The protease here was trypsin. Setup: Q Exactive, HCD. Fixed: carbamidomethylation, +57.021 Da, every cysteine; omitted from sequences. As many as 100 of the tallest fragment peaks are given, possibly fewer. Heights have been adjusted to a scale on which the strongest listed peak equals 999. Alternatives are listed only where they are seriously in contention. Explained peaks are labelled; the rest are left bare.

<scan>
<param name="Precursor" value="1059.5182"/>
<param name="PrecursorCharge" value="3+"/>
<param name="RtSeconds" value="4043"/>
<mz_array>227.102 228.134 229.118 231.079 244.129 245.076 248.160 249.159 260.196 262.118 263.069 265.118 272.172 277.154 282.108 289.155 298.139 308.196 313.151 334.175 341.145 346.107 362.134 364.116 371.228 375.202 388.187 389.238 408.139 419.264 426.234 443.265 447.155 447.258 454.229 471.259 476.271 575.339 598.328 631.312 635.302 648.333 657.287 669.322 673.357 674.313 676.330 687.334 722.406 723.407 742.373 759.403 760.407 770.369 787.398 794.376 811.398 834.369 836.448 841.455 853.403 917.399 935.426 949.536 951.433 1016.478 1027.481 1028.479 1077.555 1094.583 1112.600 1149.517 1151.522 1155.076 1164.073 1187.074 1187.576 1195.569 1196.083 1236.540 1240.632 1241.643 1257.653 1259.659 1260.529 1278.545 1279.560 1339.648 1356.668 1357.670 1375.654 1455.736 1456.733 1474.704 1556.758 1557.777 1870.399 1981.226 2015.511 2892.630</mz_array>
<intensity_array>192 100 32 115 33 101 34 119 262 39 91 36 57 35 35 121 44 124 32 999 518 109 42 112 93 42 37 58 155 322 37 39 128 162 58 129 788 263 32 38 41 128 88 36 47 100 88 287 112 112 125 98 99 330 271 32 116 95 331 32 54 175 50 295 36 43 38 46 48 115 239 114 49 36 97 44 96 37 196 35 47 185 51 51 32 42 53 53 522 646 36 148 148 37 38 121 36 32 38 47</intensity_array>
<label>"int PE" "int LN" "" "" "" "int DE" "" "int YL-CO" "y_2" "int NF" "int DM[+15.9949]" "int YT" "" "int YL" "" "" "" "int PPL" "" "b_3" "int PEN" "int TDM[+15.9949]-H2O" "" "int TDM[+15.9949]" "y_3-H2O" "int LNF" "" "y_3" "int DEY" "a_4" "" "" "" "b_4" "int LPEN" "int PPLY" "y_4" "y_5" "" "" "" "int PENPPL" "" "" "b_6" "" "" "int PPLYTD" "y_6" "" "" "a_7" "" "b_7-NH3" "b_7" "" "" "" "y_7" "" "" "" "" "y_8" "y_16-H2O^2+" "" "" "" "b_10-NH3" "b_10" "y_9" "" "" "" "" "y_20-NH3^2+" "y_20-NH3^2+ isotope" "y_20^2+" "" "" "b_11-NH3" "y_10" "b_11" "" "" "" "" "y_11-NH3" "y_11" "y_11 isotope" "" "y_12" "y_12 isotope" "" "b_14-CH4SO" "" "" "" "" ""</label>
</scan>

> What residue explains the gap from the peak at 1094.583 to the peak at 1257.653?
For a gap of 163.070, the match is tyrosine (Y), with residue mass 163.063.

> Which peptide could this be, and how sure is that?
IGYLPENPPLYTDM[+15.9949]TVDEYLNFVSELK [0.99]

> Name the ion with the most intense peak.
Peak m/z 334.175 -> b_3: the first 3 residues (IGY), charge 1+.

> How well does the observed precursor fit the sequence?
Calculation gives m/z 1059.5177, hence an error of +0.5 ppm.

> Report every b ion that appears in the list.
b3, b4, b6, b7, b10 and b11.